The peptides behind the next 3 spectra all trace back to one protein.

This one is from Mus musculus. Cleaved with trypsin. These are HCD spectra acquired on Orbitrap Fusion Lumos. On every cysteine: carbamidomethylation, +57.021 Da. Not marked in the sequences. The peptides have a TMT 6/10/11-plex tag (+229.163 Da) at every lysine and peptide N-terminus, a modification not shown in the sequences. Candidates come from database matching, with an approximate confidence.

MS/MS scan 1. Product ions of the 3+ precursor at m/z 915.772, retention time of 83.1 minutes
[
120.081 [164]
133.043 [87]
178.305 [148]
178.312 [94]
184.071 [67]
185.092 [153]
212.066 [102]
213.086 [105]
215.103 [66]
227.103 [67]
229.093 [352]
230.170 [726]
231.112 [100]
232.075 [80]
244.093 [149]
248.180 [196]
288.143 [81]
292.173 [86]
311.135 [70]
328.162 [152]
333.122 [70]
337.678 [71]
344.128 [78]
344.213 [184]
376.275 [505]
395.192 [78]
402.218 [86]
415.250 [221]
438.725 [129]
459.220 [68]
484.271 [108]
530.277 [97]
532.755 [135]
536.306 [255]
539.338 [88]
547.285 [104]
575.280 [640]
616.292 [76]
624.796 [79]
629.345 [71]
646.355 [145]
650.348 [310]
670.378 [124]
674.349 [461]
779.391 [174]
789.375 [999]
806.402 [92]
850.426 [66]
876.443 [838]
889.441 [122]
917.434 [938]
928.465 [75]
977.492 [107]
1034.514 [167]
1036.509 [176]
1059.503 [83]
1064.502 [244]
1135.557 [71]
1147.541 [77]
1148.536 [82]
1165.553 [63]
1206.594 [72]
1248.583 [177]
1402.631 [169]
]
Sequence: NACVDQFTTLCATGTPENCK
How sure: firm, 99%
Fragment annotation:
[
120.081 [164] <immonium F>
133.043 [87] <immonium C(cam)>
178.305 [148] <?>
178.312 [94] <?>
184.071 [67] <?>
185.092 [153] <?>
212.066 [102] <?>
213.086 [105] <?>
215.103 [66] <internal-VD>
227.103 [67] <internal-PE>
229.093 [352] <?>
230.170 [726] <cleaved tag>
231.112 [100] <?>
232.075 [80] <internal-AC>
244.093 [149] <internal-DQ>
248.180 [196] <?>
288.143 [81] <?>
292.173 [86] <?>
311.135 [70] <?>
328.162 [152] <?>
333.122 [70] <internal-CAT>
337.678 [71] <?>
344.128 [78] <?>
344.213 [184] <b1>
376.275 [505] <y1>
395.192 [78] <?>
402.218 [86] <?>
415.250 [221] <b2>
438.725 [129] <y5^2>
459.220 [68] <?>
484.271 [108] <?>
530.277 [97] <?>
532.755 [135] <?>
536.306 [255] <y2>
539.338 [88] <?>
547.285 [104] <a3>
575.280 [640] <b3>
616.292 [76] <?>
624.796 [79] <?>
629.345 [71] <?>
646.355 [145] <a4>
650.348 [310] <y3>
670.378 [124] <?>
674.349 [461] <b4>
779.391 [174] <y4>
789.375 [999] <b5>
806.402 [92] <?>
850.426 [66] <?>
876.443 [838] <y5>
889.441 [122] <a6>
917.434 [938] <b6>
928.465 [75] <?>
977.492 [107] <y6>
1034.514 [167] <y7>
1036.509 [176] <a7>
1059.503 [83] <?>
1064.502 [244] <b7>
1135.557 [71] <y8>
1147.541 [77] <b8-H2O>
1148.536 [82] <b8-H2O 13C>
1165.553 [63] <b8>
1206.594 [72] <y9>
1248.583 [177] <b9-H2O>
1402.631 [169] <?>
]

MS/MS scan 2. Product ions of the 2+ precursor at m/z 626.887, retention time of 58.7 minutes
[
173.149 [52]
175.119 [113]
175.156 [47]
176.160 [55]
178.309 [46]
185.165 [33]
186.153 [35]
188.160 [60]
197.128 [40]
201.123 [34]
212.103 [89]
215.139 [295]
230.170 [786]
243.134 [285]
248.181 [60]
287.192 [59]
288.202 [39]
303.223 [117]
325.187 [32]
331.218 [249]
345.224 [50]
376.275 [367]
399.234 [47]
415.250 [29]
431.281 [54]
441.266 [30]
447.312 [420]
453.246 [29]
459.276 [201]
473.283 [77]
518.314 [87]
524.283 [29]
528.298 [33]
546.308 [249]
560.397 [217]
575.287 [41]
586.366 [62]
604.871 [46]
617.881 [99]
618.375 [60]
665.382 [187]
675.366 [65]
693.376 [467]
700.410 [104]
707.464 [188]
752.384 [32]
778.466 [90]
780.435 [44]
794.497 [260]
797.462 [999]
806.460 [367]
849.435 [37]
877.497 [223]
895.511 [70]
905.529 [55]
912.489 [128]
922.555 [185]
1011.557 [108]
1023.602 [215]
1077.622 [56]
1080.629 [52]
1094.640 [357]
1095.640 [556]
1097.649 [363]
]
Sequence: TQSFIAK
How sure: firm, 99%
Fragment annotation:
[
173.149 [52] <?>
175.119 [113] <?>
175.156 [47] <?>
176.160 [55] <?>
178.309 [46] <?>
185.165 [33] <?>
186.153 [35] <?>
188.160 [60] <?>
197.128 [40] <?>
201.123 [34] <?>
212.103 [89] <?>
215.139 [295] <?>
230.170 [786] <cleaved tag>
243.134 [285] <?>
248.181 [60] <?>
287.192 [59] <?>
288.202 [39] <?>
303.223 [117] <a1>
325.187 [32] <?>
331.218 [249] <b1>
345.224 [50] <?>
376.275 [367] <y1>
399.234 [47] <?>
415.250 [29] <?>
431.281 [54] <a2>
441.266 [30] <b2-H2O>
447.312 [420] <y2>
453.246 [29] <?>
459.276 [201] <b2>
473.283 [77] <?>
518.314 [87] <a3>
524.283 [29] <?>
528.298 [33] <b3-H2O>
546.308 [249] <b3>
560.397 [217] <y3>
575.287 [41] <?>
586.366 [62] <?>
604.871 [46] <?>
617.881 [99] <precursor-H2O^2>
618.375 [60] <precursor-NH3^2>
665.382 [187] <a4>
675.366 [65] <b4-H2O>
693.376 [467] <b4>
700.410 [104] <?>
707.464 [188] <y4>
752.384 [32] <?>
778.466 [90] <a5>
780.435 [44] <?>
794.497 [260] <y5>
797.462 [999] <?>
806.460 [367] <b5>
849.435 [37] <?>
877.497 [223] <b6>
895.511 [70] <?>
905.529 [55] <y6-NH3>
912.489 [128] <?>
922.555 [185] <y6>
1011.557 [108] <?>
1023.602 [215] <?>
1077.622 [56] <?>
1080.629 [52] <?>
1094.640 [357] <?>
1095.640 [556] <?>
1097.649 [363] <?>
]

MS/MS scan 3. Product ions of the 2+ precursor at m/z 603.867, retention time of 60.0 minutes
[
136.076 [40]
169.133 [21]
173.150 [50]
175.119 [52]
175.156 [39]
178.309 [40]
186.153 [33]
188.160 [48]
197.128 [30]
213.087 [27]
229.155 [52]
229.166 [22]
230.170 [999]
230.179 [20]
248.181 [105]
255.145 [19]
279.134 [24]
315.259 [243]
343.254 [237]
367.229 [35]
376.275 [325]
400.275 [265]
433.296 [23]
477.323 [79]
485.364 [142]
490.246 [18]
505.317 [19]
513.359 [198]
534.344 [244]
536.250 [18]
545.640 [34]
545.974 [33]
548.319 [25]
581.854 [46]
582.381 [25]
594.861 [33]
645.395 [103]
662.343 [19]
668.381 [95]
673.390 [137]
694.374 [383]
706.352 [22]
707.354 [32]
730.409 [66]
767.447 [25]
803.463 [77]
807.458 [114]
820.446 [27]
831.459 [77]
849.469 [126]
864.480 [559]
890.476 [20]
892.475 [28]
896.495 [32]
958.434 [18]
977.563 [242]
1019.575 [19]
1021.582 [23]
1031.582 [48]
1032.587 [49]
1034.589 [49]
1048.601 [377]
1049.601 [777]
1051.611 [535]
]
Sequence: LGLCGTK
How sure: firm, 99%
Fragment annotation:
[
136.076 [40] <?>
169.133 [21] <?>
173.150 [50] <?>
175.119 [52] <?>
175.156 [39] <?>
178.309 [40] <?>
186.153 [33] <?>
188.160 [48] <?>
197.128 [30] <?>
213.087 [27] <?>
229.155 [52] <?>
229.166 [22] <?>
230.170 [999] <cleaved tag>
230.179 [20] <?>
248.181 [105] <?>
255.145 [19] <?>
279.134 [24] <?>
315.259 [243] <a1>
343.254 [237] <b1>
367.229 [35] <?>
376.275 [325] <y1>
400.275 [265] <b2>
433.296 [23] <?>
477.323 [79] <y2>
485.364 [142] <a3>
490.246 [18] <?>
505.317 [19] <?>
513.359 [198] <b3>
534.344 [244] <y3>
536.250 [18] <?>
545.640 [34] <?>
545.974 [33] <?>
548.319 [25] <?>
581.854 [46] <?>
582.381 [25] <?>
594.861 [33] <precursor-H2O^2>
645.395 [103] <a4>
662.343 [19] <?>
668.381 [95] <?>
673.390 [137] <b4>
694.374 [383] <y4>
706.352 [22] <?>
707.354 [32] <?>
730.409 [66] <b5>
767.447 [25] <?>
803.463 [77] <a6>
807.458 [114] <y5>
820.446 [27] <?>
831.459 [77] <b6>
849.469 [126] <?>
864.480 [559] <y6>
890.476 [20] <?>
892.475 [28] <?>
896.495 [32] <?>
958.434 [18] <?>
977.563 [242] <?>
1019.575 [19] <?>
1021.582 [23] <?>
1031.582 [48] <?>
1032.587 [49] <?>
1034.589 [49] <?>
1048.601 [377] <?>
1049.601 [777] <?>
1051.611 [535] <?>
]

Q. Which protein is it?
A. Xanthine dehydrogenase/oxidase (Xdh, Q00519).

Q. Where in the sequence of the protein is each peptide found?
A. LGLCGTK (37-43), TQSFIAK (775-781), NACVDQFTTLCATGTPENCK (1310-1329).

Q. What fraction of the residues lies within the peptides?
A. 34 of 1335 amino acid residues (3%).